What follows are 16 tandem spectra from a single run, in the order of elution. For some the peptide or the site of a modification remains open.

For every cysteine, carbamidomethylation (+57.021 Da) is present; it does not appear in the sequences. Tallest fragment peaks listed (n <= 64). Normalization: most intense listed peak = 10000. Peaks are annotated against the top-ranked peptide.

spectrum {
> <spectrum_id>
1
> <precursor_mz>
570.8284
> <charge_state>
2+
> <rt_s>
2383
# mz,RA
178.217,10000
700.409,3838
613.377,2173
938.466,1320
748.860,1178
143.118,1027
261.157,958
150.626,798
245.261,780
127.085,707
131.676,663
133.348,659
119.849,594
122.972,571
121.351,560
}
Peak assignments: 613.377 y4+ | 700.409 y5+ | 143.118 a2+
Proposed peptide: GINGVSPK[GG]VR - low

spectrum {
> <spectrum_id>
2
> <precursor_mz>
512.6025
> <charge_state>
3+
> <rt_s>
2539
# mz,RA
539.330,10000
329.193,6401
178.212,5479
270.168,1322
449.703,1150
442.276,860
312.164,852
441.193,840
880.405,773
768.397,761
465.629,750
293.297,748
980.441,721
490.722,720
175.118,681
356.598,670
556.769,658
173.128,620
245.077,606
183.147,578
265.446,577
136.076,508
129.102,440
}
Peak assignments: 175.118 y1+ | 329.193 y3+ | 442.276 y4+ | 539.330 y5+ | 270.168 y5++ | 768.397 b6+ | 312.164 y3-NH3+ | 980.441 b8-NH3+ | 490.722 b8-NH3++
Proposed peptide: VPSK[GG]NQNDPLPGR - fairly high
Formula: C64H106N22O22
Monoisotopic mass: 1534.7852 Da
Order taken from the database: V1-Q6, N7-D8, P11-G12

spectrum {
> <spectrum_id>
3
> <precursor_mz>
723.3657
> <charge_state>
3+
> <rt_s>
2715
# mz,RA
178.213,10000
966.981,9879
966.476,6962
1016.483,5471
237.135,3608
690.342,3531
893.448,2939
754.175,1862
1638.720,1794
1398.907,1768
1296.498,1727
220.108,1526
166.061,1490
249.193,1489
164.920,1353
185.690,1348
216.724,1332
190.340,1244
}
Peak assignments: 1016.483 y9+ | 966.476 y16++ | 690.342 y17+++ | 237.135 b2+ | 893.448 b8-NH3+ | 966.981 y16++ isotope
Proposed peptide: VHFGFHKGK[GG]PESCAVTPR - very low; else VHFGFHK[GG]GKPESCAVTPR - very low
Localization is not certain.

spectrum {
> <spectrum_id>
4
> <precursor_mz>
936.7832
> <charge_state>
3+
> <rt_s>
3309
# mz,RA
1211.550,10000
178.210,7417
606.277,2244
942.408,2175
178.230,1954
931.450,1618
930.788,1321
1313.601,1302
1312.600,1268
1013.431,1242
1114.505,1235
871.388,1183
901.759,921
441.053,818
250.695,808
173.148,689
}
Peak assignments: 871.388 y7+ | 942.408 y8+ | 1013.431 y9+ | 1114.505 y10+ | 1211.550 y11+ | 606.277 y11++ | 1312.600 y12+ | 930.788 prec-H2O+++ | 1313.601 y12+ isotope
Proposed peptide: SGLQQGK[GG]GNVDGVAATPTAASASCQYR - low

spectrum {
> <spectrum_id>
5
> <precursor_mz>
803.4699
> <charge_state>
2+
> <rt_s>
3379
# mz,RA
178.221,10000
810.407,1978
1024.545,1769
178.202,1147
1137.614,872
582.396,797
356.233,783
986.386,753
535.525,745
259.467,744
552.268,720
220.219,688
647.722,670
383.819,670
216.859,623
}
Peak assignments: 810.407 y6+ | 1024.545 y8+ | 1137.614 y9+ | 356.233 b3+ | 582.396 b5+
Proposed peptide: KNILLTIGSYK[GG]NK - fairly high
Formula: C72H124N20O21
Monoisotopic mass: 1604.9250 Da
Order taken from the database: K1-I3, T6-I7, G8-K13

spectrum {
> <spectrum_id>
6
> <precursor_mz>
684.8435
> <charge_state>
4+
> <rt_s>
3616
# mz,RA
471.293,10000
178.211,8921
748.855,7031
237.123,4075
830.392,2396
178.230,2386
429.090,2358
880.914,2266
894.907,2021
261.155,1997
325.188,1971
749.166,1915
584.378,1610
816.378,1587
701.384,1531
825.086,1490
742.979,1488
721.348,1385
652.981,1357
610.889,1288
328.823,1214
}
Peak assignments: 261.155 y2+ | 471.293 y4+ | 584.378 y5+ | 816.378 b14++ | 880.914 b15++ | 237.123 a2+ | 325.188 internal PLN
Proposed peptide: TYPK[GG]GYKPPDEGPSEYQTIPLNK - low; else TYPKGYK[GG]PPDEGPSEYQTIPLNK - very low
Localization is not certain.

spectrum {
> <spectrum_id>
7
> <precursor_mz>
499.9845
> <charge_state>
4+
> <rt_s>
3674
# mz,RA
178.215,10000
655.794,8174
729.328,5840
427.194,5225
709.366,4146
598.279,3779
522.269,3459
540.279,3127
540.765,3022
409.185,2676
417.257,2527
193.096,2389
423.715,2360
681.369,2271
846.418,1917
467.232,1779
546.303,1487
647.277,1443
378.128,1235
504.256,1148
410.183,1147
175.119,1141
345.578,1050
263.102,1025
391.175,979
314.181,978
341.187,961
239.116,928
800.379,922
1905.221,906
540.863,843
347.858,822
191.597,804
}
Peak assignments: 175.119 y1+ | 417.257 y2+ | 546.303 y3+ | 709.366 y4+ | 846.418 y5+ | 423.715 y5++ | 467.232 y6++ | 540.765 y7++ | 598.279 y8++ | 655.794 y9++ | 729.328 y10++ | 239.116 b2+ | 427.194 b4+ | 540.279 b5+ | 647.277 y9-NH3++ | 409.185 b4-H2O+ | 522.269 b5-H2O+ | 263.102 internal FD | 378.128 internal FDD
Proposed peptide: HTTSIFDDFSHYEK[GG]R - high
Formula: C88H125N25O29
Monoisotopic mass: 1995.9075 Da
Order taken from the database: H1-T2, T3-S4

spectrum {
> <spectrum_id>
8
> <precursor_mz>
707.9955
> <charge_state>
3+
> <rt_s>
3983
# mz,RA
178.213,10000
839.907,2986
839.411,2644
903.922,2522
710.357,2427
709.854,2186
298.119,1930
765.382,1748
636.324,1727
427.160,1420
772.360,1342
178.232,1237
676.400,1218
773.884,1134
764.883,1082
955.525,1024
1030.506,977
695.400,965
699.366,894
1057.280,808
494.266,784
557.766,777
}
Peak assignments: 494.266 y4+ | 772.360 y6+ | 636.324 y9++ | 709.854 y10++ | 773.884 y11++ | 839.411 y12++ | 903.922 y13++ | 764.883 y11-H2O++ | 765.382 y11-NH3++ | 298.119 b2-H2O+ | 427.160 b3-H2O+ | 710.357 y10++ isotope | 839.907 y12++ isotope
Proposed peptide: EWEMQFK[GG]EKYDYVGR - medium; else EWEMQFKEK[GG]YDYVGR - very low
Localization is not certain.

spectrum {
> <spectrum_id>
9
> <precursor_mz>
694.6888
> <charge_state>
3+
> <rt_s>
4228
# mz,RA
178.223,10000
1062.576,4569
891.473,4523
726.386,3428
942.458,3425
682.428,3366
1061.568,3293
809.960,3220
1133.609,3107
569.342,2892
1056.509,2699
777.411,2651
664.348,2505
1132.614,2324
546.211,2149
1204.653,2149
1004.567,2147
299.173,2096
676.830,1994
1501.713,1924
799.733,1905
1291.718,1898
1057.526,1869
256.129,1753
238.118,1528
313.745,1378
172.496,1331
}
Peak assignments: 726.386 y6+ | 942.458 y8+ | 1056.509 y9+ | 569.342 b5+ | 682.428 b6+
Proposed peptide: AK[GG]GVVIGTGENSEFGEVFK - fairly high
Formula: C92H144N24O31
Monoisotopic mass: 2081.0429 Da
Order taken from the database: A1-V5, G7-E10, S12-E13, F14-K19

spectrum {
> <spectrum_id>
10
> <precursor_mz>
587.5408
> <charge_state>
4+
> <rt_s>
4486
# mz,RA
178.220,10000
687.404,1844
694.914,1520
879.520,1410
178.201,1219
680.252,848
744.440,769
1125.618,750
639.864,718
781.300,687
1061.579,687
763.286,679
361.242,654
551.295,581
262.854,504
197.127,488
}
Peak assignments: 361.242 y3+ | 879.520 y7+ | 694.914 y11++ | 680.252 b6-H2O+ | 781.300 b7-H2O+
Proposed peptide: ECGHDVTCPVAK[GG]EIIYTLK - low

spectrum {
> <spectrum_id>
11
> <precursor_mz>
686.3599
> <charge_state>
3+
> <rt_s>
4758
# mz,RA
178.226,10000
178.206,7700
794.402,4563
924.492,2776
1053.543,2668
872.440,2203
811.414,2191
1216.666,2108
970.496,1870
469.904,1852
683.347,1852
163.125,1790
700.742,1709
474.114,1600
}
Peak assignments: 683.347 y5+ | 811.414 y6+ | 924.492 y7+ | 1053.543 y8+ | 794.402 b6+
Proposed peptide: SK[GG]SIYTPLELQYIEMK - fairly high
Formula: C93H149N21O29S
Monoisotopic mass: 2056.0551 Da
Order taken from the database: S1-T6, P7-L8, Y12-K16

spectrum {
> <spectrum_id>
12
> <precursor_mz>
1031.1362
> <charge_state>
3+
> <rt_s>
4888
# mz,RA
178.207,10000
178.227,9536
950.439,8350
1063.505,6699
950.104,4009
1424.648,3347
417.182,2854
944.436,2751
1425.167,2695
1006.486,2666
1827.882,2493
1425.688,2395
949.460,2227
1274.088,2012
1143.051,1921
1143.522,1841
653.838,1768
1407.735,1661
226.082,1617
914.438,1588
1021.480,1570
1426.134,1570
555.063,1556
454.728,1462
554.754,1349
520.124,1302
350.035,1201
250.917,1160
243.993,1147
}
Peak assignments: 949.460 y8+ | 1006.486 y9+ | 1063.505 y10+ | 1827.882 y16+ | 914.438 y16++ | 1143.051 y21++ | 1274.088 y23++ | 1424.648 y26++ | 950.104 y26+++ | 226.082 b2-H2O+ | 950.439 y26+++ isotope
Proposed peptide: ENPGFDFSGAEISGNYTK[GG]GGPDFSNLEK - fairly high
Formula: C135H195N35O49
Monoisotopic mass: 3090.3843 Da
Order taken from the database: E1-N2, P3-F5, D6-F7, S8-I12, S13-K18, P21-K28

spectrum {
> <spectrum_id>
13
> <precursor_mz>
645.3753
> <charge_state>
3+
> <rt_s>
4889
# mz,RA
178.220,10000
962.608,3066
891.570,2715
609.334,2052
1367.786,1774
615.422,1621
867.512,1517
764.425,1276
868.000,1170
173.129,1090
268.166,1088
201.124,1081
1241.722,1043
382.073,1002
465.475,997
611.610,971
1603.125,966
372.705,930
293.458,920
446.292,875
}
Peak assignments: 615.422 y4+ | 891.570 y6+ | 446.292 y6++ | 962.608 y7+ | 1367.786 y10+ | 867.512 y14++ | 201.124 b2+ | 173.129 a2+ | 268.166 internal PVA
Proposed peptide: LSPVAVQNYAYLK[GG]LLK - fairly high; else LSPVAVQNYAYLKLLK[GG] - very low
Localization is not certain.
Formula: C91H148N22O24
Monoisotopic mass: 1933.1037 Da
Order taken from the database: L1-S2, P3-V6, Q7-Y9, Y11-L12, K13-K16

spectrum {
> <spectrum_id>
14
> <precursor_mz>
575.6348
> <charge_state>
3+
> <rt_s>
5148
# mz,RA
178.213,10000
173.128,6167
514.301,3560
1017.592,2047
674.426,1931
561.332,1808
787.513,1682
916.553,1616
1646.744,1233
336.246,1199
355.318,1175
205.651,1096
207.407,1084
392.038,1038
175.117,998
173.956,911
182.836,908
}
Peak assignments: 561.332 y4+ | 674.426 y5+ | 787.513 y6+ | 916.553 y7+ | 1017.592 y8+ | 173.128 a2+
Proposed peptide: SIMDNFTEIIK[GG]TAK - fairly high
Formula: C75H125N19O25S
Monoisotopic mass: 1723.8815 Da
Order taken from the database: S1-F6, K11-K14

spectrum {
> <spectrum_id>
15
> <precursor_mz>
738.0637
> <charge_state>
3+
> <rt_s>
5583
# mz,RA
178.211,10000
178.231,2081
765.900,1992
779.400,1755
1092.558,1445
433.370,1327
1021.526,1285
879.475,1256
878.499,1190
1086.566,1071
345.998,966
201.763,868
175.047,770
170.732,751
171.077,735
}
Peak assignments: 779.400 y6+ | 1021.526 y8+ | 1092.558 y9+ | 765.900 b13-NH3++
Proposed peptide: KFVADGIFK[GG]AELNEFLTR - low; else K[GG]FVADGIFKAELNEFLTR - very low
Localization is not certain.

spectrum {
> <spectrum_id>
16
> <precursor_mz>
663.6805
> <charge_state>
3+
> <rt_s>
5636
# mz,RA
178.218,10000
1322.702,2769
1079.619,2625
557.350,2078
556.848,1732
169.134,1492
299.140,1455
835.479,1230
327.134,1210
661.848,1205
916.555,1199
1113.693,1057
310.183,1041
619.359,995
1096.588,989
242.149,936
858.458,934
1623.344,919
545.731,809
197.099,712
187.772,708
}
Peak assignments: 835.479 y5+ | 1096.588 y7+ | 661.848 y9++ | 242.149 b2+
Proposed peptide: LQYYVPENFWK[GG]IFK - medium; else LQYYVPENFWKIFK[GG] - very low
Localization is not certain.

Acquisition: Source organism: Homo sapiens. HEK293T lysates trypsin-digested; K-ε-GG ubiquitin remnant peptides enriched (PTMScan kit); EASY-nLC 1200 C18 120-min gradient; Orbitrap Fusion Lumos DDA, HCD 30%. Sample conditions: strain: HEK293T; material: cells; extract: K-ε-GG ubiquitin remnant peptide enrichment. Proteolysis: trypsin. The instrument was Orbitrap Fusion Lumos, and the fragmentation method was HCD.